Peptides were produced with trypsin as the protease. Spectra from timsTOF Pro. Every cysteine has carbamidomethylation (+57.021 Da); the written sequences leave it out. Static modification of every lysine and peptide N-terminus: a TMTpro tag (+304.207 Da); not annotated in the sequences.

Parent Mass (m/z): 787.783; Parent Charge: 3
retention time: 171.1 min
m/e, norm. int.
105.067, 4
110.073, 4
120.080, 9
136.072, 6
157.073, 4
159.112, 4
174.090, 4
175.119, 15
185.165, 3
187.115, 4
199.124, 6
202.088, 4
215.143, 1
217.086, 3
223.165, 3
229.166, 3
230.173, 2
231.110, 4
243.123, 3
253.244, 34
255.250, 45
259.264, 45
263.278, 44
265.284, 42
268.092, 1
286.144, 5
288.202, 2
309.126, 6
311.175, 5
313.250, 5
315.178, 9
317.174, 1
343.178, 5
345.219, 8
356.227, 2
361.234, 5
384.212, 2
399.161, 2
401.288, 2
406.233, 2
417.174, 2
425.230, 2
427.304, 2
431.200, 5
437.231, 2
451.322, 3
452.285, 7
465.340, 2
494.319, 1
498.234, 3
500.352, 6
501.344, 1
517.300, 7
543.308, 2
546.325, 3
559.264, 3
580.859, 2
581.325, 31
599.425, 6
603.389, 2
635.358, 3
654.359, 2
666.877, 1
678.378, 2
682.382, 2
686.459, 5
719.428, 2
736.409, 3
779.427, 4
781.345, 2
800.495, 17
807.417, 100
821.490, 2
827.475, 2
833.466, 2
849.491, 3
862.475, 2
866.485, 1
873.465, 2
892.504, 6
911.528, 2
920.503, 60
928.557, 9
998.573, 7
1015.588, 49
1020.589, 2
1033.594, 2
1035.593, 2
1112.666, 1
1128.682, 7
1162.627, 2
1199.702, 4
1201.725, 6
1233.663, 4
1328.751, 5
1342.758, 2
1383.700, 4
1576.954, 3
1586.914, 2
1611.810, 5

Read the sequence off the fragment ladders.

The precursor appears at m/z 787.783 with charge 3+; its neutral mass is 2360.327 Da.

y series (read from the C-terminus; start 19.018, water plus a proton):
y1 175.119: +156.101 = R
y2 288.202: +113.083 = L/I
y3 401.288: +113.086 = L/I
y4 500.352: +99.064 = V
y5 599.425: +99.073 = V
y6 686.459: +87.034 = S
y7 800.495: +114.036 = N
y8 928.557: +128.062 = Q
y9 1015.588: +87.031 = S
y10 1128.682: +113.094 = L/I
y11 1199.702: +71.020 = A
y12 1328.751: +129.049 = E
From: last y ion; to: whole peptide (MH+); difference: 1032.58 = a gap, not read here

b series from the N-terminal end, starting value H+ (1.007):
b1 452.285: +451.278 = F with the terminal +304.21
b2 581.325: +129.040 = E
b3 678.378: +97.053 = P
b4 807.417: +129.039 = E
b5 920.503: +113.086 = L/I
b6 1033.594: +113.091 = L/I
b7 1162.627: +129.033 = E
b8 1233.663: +71.036 = A

The assignment is FEPEILEAISQNSVVIIR, and calculation gives its mass as 2360.328 Da. Note that the steps do not separate L from I.

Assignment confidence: 99%
Peak labels: imm(F) (120.080), y1 (175.119), y2 (288.202), y3 (401.288), internal-SQNS (417.174), b1 (452.285), y4 (500.352), b2 (581.325), y5 (599.425), b3 (678.378), y6 (686.459), a4 (779.427), y7 (800.495), b4 (807.417), y15-18^2 (833.466), a5 (892.504), y8-17 (911.528), b5 (920.503), y8 (928.557), y9-17 (998.573), y9 (1015.588), b6 (1033.594), y10 (1128.682), b7 (1162.627), y11 (1199.702), b8 (1233.663), y12 (1328.751)